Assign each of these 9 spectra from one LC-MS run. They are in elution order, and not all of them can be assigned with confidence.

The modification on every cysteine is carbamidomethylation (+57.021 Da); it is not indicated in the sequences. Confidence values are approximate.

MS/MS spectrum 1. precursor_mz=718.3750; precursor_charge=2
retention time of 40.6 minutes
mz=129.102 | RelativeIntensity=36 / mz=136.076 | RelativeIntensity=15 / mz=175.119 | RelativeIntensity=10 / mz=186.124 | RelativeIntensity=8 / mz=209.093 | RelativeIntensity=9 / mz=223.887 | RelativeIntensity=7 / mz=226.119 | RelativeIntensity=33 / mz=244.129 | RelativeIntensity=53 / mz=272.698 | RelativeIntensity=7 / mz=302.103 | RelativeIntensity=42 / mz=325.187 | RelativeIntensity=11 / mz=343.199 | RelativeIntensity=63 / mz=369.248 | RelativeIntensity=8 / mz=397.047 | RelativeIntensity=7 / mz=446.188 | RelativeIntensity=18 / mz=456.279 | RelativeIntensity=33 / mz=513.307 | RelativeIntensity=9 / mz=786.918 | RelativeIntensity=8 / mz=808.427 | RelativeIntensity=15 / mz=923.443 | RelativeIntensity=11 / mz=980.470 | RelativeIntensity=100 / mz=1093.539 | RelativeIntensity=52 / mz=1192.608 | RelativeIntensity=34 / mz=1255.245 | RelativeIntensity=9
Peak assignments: [(175.119, "y1 +R"), (923.443, "y9"), (980.470, "y10 +G"), (1093.539, "y11 +I"), (1192.608, "y12 +V"), (244.129, "b2 +N[Deamidated]K"), (343.199, "b3 +V"), (456.279, "b4 +I"), (513.307, "b5 +G"), (226.119, "b2-H2O"), (325.187, "b3-H2O")]
Sequence: N[Deamidated]KVIGSGTSLDTSR
How sure: very likely, 90%
Intensity explained: 68%
Protein's organism: Liquorilactobacillus hordei

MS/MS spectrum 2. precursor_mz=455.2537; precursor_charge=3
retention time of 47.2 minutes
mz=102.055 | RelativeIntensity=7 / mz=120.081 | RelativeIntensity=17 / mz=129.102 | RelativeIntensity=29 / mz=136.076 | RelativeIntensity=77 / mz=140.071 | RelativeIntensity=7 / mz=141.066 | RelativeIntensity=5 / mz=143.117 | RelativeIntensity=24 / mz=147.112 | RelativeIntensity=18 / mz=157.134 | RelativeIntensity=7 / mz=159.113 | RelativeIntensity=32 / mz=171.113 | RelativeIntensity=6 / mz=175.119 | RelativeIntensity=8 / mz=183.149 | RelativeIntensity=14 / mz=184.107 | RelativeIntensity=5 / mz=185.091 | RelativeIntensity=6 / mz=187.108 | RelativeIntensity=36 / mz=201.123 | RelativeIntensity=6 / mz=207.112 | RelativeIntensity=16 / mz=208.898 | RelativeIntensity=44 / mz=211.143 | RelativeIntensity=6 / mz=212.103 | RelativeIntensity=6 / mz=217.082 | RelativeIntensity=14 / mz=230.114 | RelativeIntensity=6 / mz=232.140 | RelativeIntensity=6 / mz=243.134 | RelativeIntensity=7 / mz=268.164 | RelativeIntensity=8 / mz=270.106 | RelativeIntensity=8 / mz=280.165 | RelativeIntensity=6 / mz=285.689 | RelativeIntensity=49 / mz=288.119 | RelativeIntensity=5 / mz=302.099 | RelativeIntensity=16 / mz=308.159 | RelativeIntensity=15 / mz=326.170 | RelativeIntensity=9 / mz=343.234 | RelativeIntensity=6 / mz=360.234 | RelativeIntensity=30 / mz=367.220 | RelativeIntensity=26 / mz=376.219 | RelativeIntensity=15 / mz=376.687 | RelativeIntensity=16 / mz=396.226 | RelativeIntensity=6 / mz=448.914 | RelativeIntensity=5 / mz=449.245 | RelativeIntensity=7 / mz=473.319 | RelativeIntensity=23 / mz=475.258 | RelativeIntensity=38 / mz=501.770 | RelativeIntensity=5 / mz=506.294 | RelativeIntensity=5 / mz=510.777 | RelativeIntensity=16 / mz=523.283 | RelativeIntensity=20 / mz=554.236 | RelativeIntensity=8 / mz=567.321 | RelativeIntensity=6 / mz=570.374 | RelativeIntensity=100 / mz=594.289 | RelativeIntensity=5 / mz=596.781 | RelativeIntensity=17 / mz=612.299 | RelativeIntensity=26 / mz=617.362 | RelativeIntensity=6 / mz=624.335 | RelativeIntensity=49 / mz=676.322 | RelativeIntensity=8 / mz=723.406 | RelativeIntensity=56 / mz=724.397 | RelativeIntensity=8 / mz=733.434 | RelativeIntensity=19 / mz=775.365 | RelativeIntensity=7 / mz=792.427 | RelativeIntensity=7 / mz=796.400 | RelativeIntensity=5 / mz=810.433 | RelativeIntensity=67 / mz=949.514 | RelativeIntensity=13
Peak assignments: [(175.119, "y1 +R"), (232.140, "y2 +G"), (360.234, "y3 +K"), (473.319, "y4 +I"), (570.374, "y5 +P"), (285.689, "y5^2"), (733.434, "y6 +Y"), (367.220, "y6^2"), (949.514, "y8 +SE"), (475.258, "y8^2"), (510.777, "y9^2 +A"), (567.321, "y10^2 +L"), (230.114, "b2 +QT"), (501.770, "y9-H2O^2"), (212.103, "b2-H2O"), (326.170, "b3-NH3"), (396.226, "b4-H2O"), (612.299, "b6-H2O"), (775.365, "b7-H2O"), (448.914, "prec-H2O^3"), (449.245, "prec-NH3^3"), (183.149, "int PI-CO"), (211.143, "int PI"), (217.082, "int SE"), (270.106, "int ASE-H2O"), (288.119, "int ASE"), (102.055, "imm E"), (136.076, "imm Y")]
Sequence: QTLASEYPIKGR via the M+1 peak
How sure: near certain, 99%
Intensity explained: 47%
Protein's organism: Liquorilactobacillus hordei

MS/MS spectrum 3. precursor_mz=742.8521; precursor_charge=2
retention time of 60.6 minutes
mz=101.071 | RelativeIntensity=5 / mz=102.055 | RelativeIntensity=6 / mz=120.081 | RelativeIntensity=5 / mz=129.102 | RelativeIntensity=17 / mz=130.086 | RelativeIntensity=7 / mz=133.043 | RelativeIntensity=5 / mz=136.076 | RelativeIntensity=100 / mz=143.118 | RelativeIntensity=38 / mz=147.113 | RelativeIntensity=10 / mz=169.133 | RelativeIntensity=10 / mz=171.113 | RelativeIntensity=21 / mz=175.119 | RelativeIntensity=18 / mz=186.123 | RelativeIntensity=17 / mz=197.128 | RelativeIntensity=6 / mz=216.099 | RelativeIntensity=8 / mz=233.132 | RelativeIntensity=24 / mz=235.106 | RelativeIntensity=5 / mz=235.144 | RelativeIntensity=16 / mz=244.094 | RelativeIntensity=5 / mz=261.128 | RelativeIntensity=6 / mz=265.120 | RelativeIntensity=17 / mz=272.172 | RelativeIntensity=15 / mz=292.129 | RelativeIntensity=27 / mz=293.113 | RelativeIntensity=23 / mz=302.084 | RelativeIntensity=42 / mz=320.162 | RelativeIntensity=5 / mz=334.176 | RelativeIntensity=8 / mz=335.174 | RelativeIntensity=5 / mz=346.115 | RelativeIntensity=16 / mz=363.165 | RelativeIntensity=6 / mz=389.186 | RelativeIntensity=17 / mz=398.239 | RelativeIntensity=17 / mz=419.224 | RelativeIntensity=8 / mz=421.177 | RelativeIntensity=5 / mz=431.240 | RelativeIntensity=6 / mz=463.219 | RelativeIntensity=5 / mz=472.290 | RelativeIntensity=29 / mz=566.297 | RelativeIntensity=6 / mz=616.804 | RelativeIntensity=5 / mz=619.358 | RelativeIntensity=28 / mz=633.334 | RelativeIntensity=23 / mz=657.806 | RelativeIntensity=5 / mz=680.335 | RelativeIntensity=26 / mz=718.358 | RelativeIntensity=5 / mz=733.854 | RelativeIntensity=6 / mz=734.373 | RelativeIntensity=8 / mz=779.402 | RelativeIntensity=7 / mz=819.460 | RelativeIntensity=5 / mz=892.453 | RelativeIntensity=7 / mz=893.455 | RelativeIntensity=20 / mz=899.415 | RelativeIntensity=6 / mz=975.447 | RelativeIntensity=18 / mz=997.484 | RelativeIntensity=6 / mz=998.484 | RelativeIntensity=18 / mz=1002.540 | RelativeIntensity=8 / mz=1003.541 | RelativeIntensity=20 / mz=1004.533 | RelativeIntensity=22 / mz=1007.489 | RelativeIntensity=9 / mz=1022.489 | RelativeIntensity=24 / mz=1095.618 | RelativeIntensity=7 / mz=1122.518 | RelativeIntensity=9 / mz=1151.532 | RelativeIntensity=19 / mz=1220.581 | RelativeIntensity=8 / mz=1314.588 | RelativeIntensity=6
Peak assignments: [(147.113, "y1 +K"), (431.240, "y3 +FH"), (718.358, "y6 +ATD"), (975.447, "y8 +EQ"), (1122.518, "y9 +F"), (292.129, "b3 +AGY"), (363.165, "b4 +A"), (129.102, "y1-H2O"), (130.086, "y1-NH3"), (101.071, "a2"), (335.174, "a4"), (102.055, "imm E"), (120.081, "imm F"), (136.076, "imm Y")]
Sequence: AGYAFEQATDFHK
How sure: likely, 70%

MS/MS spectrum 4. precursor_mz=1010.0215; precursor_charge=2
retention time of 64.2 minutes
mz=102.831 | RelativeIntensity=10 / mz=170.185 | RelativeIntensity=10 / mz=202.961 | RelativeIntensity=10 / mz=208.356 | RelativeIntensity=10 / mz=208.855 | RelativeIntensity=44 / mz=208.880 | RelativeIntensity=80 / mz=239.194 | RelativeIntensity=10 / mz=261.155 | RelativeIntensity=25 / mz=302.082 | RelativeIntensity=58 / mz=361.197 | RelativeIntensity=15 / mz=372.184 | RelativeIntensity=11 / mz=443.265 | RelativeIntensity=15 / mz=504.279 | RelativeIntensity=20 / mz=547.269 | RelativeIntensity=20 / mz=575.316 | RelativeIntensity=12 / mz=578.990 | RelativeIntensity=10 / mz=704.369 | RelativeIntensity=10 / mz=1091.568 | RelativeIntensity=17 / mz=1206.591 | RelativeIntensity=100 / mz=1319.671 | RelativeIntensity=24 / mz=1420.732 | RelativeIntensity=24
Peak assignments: [(261.155, "y2 +NK"), (504.279, "y5 +SGV"), (575.316, "y6 +A"), (1091.568, "y12"), (1206.591, "y13 +N[Deamidated]"), (1319.671, "y14 +L"), (1420.732, "y15 +T"), (372.184, "int NSGI")]
Sequence: VNSGIQTLN[Deamidated]GSTGTLASGVNK
How sure: very likely, 90%
Intensity explained: 44%
Protein's organism: Liquorilactobacillus hordei

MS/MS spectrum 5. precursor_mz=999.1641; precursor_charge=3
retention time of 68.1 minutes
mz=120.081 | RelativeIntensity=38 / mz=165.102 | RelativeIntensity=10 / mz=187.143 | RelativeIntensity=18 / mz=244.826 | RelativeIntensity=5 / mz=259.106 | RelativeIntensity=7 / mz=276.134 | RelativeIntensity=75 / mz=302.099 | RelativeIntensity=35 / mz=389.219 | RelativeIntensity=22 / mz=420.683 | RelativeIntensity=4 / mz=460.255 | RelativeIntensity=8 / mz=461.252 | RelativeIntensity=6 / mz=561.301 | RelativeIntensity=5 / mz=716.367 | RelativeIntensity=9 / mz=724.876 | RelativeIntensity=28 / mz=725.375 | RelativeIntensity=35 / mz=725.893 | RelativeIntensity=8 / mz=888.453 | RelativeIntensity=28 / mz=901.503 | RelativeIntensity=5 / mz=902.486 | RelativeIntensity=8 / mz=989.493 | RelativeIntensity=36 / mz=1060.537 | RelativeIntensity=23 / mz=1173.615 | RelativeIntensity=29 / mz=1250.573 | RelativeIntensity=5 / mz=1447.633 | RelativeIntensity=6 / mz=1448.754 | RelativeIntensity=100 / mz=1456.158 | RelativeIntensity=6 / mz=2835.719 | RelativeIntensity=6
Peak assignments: [(276.134, "b2 +FQ"), (1448.754, "b13"), (724.876, "b13^2"), (989.493, "b20^2"), (259.106, "b2-NH3"), (716.367, "b13-NH3^2"), (120.081, "imm F"), (725.375, "b13^2 iso1")]
Sequence: FQM[Oxidation]AGHRAHIIIGGGTGSIGDPSGRNSER via the M+1 peak
How sure: long shot, 35%

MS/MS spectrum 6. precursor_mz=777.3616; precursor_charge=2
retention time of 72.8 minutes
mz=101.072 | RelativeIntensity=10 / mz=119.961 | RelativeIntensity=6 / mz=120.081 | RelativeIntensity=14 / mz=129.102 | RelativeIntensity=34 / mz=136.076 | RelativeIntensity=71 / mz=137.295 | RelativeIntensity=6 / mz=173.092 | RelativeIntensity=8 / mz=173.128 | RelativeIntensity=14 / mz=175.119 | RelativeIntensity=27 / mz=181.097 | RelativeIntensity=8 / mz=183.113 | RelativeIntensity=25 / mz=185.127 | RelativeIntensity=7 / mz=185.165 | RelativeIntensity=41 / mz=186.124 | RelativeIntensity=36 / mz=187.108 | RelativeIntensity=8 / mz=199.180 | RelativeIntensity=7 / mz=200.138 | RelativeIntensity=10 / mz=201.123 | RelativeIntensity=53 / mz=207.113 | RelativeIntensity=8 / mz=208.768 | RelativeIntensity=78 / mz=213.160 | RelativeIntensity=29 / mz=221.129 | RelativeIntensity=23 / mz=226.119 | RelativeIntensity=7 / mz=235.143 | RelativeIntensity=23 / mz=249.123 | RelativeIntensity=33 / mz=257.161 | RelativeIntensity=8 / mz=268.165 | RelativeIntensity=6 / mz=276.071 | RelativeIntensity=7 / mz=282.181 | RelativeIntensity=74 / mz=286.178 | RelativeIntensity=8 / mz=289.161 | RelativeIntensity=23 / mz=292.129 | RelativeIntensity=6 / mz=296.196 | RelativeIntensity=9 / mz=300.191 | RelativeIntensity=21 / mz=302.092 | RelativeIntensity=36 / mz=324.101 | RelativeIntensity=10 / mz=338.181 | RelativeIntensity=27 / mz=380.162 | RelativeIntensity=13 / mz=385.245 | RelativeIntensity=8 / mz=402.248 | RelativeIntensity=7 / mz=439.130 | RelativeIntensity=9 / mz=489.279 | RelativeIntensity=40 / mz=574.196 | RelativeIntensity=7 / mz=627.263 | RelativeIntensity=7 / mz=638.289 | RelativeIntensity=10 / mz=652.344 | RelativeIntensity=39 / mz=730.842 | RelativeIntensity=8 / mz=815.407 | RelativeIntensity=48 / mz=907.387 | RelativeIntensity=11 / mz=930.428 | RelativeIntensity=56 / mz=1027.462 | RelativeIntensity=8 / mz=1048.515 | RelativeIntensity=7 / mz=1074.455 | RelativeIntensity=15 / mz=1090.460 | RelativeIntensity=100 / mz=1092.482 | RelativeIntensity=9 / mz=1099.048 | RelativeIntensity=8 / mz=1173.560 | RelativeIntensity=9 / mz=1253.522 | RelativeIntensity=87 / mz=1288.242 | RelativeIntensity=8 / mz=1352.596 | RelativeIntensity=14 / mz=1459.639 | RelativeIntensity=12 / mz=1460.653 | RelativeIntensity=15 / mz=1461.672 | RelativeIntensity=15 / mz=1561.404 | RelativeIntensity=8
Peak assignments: [(175.119, "y1 +R"), (289.161, "y2 +N"), (402.248, "y3 +I"), (489.279, "y4 +S"), (652.344, "y5 +Y"), (815.407, "y6 +Y"), (930.428, "y7 +D"), (1090.460, "y8 +C"), (1253.522, "y9 +Y"), (627.263, "y9^2"), (1352.596, "y10 +V"), (201.123, "b2 +IS"), (300.191, "b3 +V"), (183.113, "b2-H2O"), (282.181, "b3-H2O"), (173.128, "a2"), (187.108, "int SV"), (324.101, "int YC"), (439.130, "int YCD"), (136.076, "imm Y")]
Sequence: ISVYCDYYSINR via the M+1 peak
How sure: near certain, 99%
Intensity explained: 52%
Protein's organism: Liquorilactobacillus hordei

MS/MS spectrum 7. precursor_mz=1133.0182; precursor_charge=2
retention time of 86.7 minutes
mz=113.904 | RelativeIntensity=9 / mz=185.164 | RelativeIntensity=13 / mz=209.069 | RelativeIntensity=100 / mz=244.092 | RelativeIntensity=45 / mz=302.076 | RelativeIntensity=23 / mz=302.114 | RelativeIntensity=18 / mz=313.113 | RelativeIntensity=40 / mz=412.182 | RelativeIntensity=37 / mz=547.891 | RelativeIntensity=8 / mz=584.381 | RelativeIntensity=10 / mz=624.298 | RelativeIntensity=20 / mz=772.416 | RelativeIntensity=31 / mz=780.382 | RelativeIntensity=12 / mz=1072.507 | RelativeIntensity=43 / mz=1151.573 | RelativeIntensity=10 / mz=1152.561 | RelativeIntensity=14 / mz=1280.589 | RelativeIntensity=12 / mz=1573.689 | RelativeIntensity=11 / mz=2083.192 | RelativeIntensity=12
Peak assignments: [(624.298, "y5"), (780.382, "y7 +GV"), (1151.573, "y11"), (1280.589, "y12 +E"), (244.092, "b2 +NE"), (313.113, "b3-H2O"), (412.182, "b4-H2O")]
Sequence: NESVFNYEEGSNLGVTDNFK via the M+2 peak
How sure: very likely, 85%
Intensity explained: 38%
Protein's organism: Liquorilactobacillus hordei

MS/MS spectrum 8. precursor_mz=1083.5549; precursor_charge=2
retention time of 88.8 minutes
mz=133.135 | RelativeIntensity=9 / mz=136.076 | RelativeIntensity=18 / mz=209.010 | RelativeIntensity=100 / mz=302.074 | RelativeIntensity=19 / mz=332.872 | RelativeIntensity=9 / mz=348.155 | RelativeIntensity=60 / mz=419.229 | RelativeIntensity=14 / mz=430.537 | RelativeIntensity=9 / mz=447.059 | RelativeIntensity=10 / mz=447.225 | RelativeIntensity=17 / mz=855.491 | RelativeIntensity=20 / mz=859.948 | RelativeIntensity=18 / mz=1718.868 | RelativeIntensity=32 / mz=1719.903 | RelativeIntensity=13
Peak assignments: [(855.491, "y7"), (1718.868, "y15"), (859.948, "y15^2"), (348.155, "b3 +SPY"), (447.225, "b4 +V"), (419.229, "a4"), (136.076, "imm Y")]
Sequence: SPYVPGWDTHGLPIEQQLK via the M+1 peak
How sure: toss-up, 60%

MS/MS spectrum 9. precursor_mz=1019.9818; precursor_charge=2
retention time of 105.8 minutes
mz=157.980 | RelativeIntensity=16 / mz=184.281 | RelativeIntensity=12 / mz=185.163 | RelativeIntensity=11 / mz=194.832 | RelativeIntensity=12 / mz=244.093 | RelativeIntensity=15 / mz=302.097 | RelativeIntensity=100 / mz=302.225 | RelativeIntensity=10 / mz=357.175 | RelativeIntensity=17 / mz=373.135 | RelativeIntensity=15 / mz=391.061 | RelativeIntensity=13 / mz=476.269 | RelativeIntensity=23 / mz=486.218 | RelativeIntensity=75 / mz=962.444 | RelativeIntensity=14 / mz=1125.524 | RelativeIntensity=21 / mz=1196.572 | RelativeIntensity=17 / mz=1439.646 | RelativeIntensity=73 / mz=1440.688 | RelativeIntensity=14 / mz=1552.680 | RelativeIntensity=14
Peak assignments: [(476.269, "y4"), (1125.524, "y9"), (1196.572, "y10 +A"), (1439.646, "y12 +NE"), (357.175, "b3 +IDQ"), (486.218, "b4 +E"), (244.093, "int DQ"), (373.135, "int DQE")]
Sequence: IDQEINEAYDELESELK via the M+1 peak
How sure: very likely, 90%
Intensity explained: 54%
Protein's organism: Liquorilactobacillus hordei

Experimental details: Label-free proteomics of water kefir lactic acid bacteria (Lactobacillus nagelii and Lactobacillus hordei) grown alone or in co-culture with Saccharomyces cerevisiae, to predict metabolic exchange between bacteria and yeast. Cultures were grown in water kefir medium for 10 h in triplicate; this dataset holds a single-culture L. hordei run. Cultures TCA-precipitated, acetone washed, urea lysis with glass-bead disruption, DTT reduction, chloroacetamide alkylation, trypsin digestion, C18 desalting; nanoLC C18 120 min gradient on Q Exactive HF, data-dependent HCD, label-free. Recorded for this sample: organism: Liquorilactobacillus hordei; strain: TMW 1.1822; material: whole culture cells; treatment: none (single culture); time: 10 hour; medium: water kefir medium. The digest was prepared with trypsin. For these measurements the instrument was Q Exactive HF and fragmentation was done by HCD.